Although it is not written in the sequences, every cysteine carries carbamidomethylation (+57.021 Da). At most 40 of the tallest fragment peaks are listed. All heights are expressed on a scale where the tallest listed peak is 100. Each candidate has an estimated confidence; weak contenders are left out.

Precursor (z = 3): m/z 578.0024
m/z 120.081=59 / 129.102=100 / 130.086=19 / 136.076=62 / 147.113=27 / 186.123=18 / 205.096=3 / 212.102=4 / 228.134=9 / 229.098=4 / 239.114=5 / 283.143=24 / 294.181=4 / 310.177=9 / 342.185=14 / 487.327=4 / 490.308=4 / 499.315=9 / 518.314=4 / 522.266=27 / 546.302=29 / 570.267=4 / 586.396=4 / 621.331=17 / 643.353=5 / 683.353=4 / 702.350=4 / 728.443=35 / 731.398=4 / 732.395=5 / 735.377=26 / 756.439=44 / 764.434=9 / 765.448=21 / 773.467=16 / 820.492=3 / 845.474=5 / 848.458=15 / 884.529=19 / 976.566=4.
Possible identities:
1. FRLEPLKLNVGGNFK | 99%
Calculated monoisotopic mass: 1730.9832 Da; Error: +1.3 ppm; Share of listed intensity explained: 66%; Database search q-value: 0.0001; Precursor neutral mass: 1730.985 Da
Fragment annotation:
mz,ion
120.081,F immonium
129.102,y1-H2O+
130.086,y1-NH3+
147.113,y1+
228.134,int LN
294.181,y2+
490.308,b8-H2O++
499.315,b8++
522.266,y5+
546.302,b4+
621.331,y6+
643.353,b5+
728.443,a6+
735.377,y7+
756.439,b6+
848.458,y8+
884.529,b7+
976.566,y9+

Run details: Proteins were subjected to digestion with trypsin. Recorded on Q Exactive Plus.